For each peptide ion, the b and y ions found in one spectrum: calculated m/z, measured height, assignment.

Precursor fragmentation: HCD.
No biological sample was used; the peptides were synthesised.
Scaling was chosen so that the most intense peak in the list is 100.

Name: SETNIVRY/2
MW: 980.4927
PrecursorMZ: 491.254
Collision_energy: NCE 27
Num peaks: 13
182.081 27 y1
217.082 43 b2
318.130 6 b3
338.182 21 y2
383.216 8 y6 2+
400.717 5 b7 2+
437.251 47 y3
545.257 6 b5
550.335 22 y4
664.378 38 y5
765.425 100 y6
800.426 3 b7
894.468 3 y7

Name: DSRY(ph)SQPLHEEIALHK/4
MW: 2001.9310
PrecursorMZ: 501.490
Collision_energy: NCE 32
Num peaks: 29
147.113 21 y1
203.066 3 b2
234.650 3 y4 2+
284.172 25 y2
301.602 5 b4 2+
345.118 19 b5 2+
359.167 7 b3
396.224 12 y10 3+
397.256 13 y3
409.147 4 b6 2+
468.293 20 y4
488.764 58 y8 2+
545.306 16 y9 2+
581.377 8 y5
582.745 5 b9 2+
593.833 100 y10 2+
600.965 5 y14 3+
602.197 17 b4
629.975 4 y15 3+
647.267 6 b10 2+
689.229 23 b5
710.420 11 y6
711.788 28 b11 2+
768.330 4 b12 2+
803.849 5 b13 2+
817.288 19 b6
839.462 24 y7
976.521 12 y8
1027.424 3 b8

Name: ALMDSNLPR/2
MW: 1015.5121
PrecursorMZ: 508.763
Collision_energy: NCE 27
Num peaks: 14
175.119 7 y1
185.128 33 b2
272.172 13 y2
316.169 1 b3
385.256 2 y3
416.703 12 y7 2+
431.196 2 b4
473.245 3 y8 2+
499.299 5 y4
586.331 20 y5
701.358 46 y6
745.355 2 b7
832.398 100 y7
945.482 2 y8

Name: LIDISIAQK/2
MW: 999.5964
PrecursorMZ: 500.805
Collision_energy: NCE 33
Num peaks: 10
147.113 9 y1
227.175 21 b2
275.171 14 y2
342.202 19 b3
346.208 31 y3
459.293 8 y4
546.325 29 y5
659.409 18 y6
774.436 100 y7
887.520 15 y8

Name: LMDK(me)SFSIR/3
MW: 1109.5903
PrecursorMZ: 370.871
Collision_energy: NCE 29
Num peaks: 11
175.119 15 y1
288.203 3 y2
375.235 10 y3
376.227 51 y6 2+
433.740 46 y7 2+
499.260 100 y8 2+
522.303 10 y4
609.336 36 y5
751.446 6 y6
823.402 1 b7
866.473 6 y7

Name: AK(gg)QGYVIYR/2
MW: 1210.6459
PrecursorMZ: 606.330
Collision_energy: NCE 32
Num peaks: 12
175.119 10 y1
314.182 12 b2
338.182 10 y2
442.241 10 b3
451.266 11 y3
550.335 10 y4
570.812 7 y8 2+
713.398 7 y5
761.394 1 b6
770.420 60 y6
874.478 1 b7
898.478 100 y7

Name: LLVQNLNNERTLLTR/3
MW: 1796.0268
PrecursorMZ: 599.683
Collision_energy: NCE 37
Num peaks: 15
175.119 16 y1
227.175 33 b2
276.167 4 y2
380.245 4 y6 2+
389.251 4 y3
444.767 2 y7 2+
501.788 3 y8 2+
502.335 2 y4
558.810 12 y9 2+
603.382 6 y5
615.352 14 y10 2+
672.373 47 y11 2+
736.402 73 y12 2+
785.937 100 y13 2+
842.479 18 y14 2+

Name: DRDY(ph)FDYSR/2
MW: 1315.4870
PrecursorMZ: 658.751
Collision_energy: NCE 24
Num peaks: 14
175.119 10 y1
262.151 7 y2
272.135 5 b2
387.162 8 b3
425.214 64 y3
540.241 3 y4
601.237 100 y8 2+
687.310 2 y5
777.260 2 b5
892.287 59 b6
930.339 8 y6
1045.366 10 y7
1055.351 8 b7
1142.383 4 b8

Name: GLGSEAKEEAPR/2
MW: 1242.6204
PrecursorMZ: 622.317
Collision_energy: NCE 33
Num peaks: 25
171.113 28 b2
175.119 10 y1
228.134 15 b3
272.172 21 y2
315.166 7 b4
343.209 35 y3
365.198 6 y6 2+
400.717 14 y7 2+
444.209 4 b5
465.238 8 y8 2+
472.251 30 y4
508.754 27 y9 2+
515.246 4 b6
537.265 100 y10 2+
593.807 20 y11 2+
601.294 61 y5
643.341 3 b7
729.389 40 y6
772.384 5 b8
800.426 48 y7
901.426 6 b9
929.469 18 y8
972.463 5 b10
1016.501 9 y9
1073.522 33 y10